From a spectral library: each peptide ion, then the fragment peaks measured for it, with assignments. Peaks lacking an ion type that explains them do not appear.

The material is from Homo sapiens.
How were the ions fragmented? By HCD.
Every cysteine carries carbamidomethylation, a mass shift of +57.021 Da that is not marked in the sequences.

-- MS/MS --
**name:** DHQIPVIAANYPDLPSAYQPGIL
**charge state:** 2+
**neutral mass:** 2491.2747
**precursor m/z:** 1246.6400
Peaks
(136.07, 7) imm(Y)
(143.12, 8) int GI-CO
(155.08, 45) int PG
(171.11, 6) int GI
(238.12, 5) int PSA-H2O
(245.18, 15) y2
(253.09, 12) b2
(256.13, 6) int PSA
(268.16, 48) int PGI
(292.13, 2) int YQ
(302.21, 2) y3
(310.21, 3) int IPV
(326.17, 5) int PDL
(381.15, 28) b3
(381.25, 5) y4-H2O
(399.26, 100) y4
(419.19, 6) int PSAY
(420.19, 3) int AANY
(466.24, 3) a4
(494.23, 32) b4
(527.32, 5) y5
(547.25, 25) int PSAYQ
(566.33, 2) int PVIAAN
(690.36, 8) b6
(803.44, 10) b7
(814.40, 3) b15-NH3²⁺
(874.47, 11) b8
(945.50, 17) b9
(1059.55, 13) b10
(1194.61, 2) a11
(1222.62, 28) b11
(1270.66, 5) y12
(1434.70, 9) b13
(1519.77, 4) a14
(1547.78, 12) b14
(2094.00, 6) b19
Posterior probability: 0.99

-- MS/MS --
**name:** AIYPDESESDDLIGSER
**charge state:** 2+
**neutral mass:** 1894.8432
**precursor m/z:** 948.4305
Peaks
(136.08, 68) imm(Y)
(157.13, 23) a2
(175.12, 6) y1
(185.09, 3) int PD-CO
(185.13, 30) b2
(213.09, 13) int PD
(233.13, 4) int YP-CO
(261.12, 2) int YP
(304.16, 4) y2
(342.13, 18) int PDE
(348.19, 8) b3
(376.15, 4) int YPD
(391.19, 4) y3
(429.16, 6) int PDES
(448.22, 35) y4
(505.19, 5) int YPDE
(558.20, 5) int PDESE
(561.30, 10) y5
(645.23, 2) int PDESES
(674.38, 13) y6
(689.31, 2) b6
(765.83, 15) y14-H2O²⁺
(774.84, 100) y14²⁺
(789.41, 12) y7
(847.36, 7) y15-H2O²⁺
(856.37, 69) y15²⁺
(904.44, 7) y8
(991.47, 21) y9
(1120.51, 12) y10
(1207.54, 22) y11
(1318.57, 2) y12-H2O
(1335.55, 2) b12
(1336.59, 12) y12
(1451.61, 14) y13
(1548.67, 46) y14
(1711.74, 4) y15
Posterior probability: 0.99

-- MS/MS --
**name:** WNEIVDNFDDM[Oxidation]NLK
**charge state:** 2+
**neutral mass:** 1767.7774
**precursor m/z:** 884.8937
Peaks
(102.06, 20) imm(E)
(120.08, 33) imm(F)
(129.10, 20) y1-H2O
(130.09, 13) y1-NH3
(147.11, 30) y1
(159.09, 92) imm(W)
(215.14, 21) int EI-CO
(243.14, 11) int EI
(244.09, 20) int NE
(284.10, 58) b2-NH3
(301.13, 74) b2
(413.14, 41) b3-NH3
(430.17, 100) b3
(521.27, 14) y4
(526.23, 22) b4-NH3
(543.25, 19) b4
(636.30, 16) y5
(751.33, 23) y6
(898.40, 21) y7
(948.44, 7) y8-CH4SO
(1012.43, 30) y8
(1110.43, 7) y9-NH3
(1127.47, 76) y9
(1162.54, 37) y10-CH4SO
(1226.54, 69) y10
(1339.61, 29) y11
(1468.64, 16) y12
Posterior probability: 0.99

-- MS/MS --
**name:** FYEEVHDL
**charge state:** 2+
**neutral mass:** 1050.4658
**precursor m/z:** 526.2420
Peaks
(102.06, 4) imm(E)
(110.07, 16) imm(H)
(120.08, 100) imm(F)
(136.08, 65) imm(Y)
(237.14, 6) int VH
(253.09, 9) int HD
(259.09, 1) int EE
(265.12, 3) int YE-CO
(283.14, 55) a2
(293.11, 1) int YE
(311.14, 7) b2
(352.16, 3) int VHD
(366.18, 4) y3-H2O
(384.19, 28) y3
(483.26, 6) y4
(594.28, 3) y5-H2O
(612.30, 5) y5
(723.33, 8) y6-H2O
(741.34, 23) y6
(904.41, 12) y7
Posterior probability: 0.99

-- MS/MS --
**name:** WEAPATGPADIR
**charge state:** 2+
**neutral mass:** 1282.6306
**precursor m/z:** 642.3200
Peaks
(141.10, 17) int AP-CO
(159.09, 36) imm(W)
(169.10, 23) int AP
(175.12, 9) y1
(240.13, 8) int APA
(288.13, 24) a2
(288.20, 86) y2
(316.13, 63) b2
(387.16, 20) b3
(440.24, 11) y9-H2O²⁺
(449.24, 24) y9²⁺
(484.76, 7) y10²⁺
(571.32, 13) y5
(628.34, 28) y6
(729.39, 27) y7
(800.43, 22) y8
(897.48, 100) y9
(968.51, 47) y10
(1097.56, 9) y11
Posterior probability: 0.99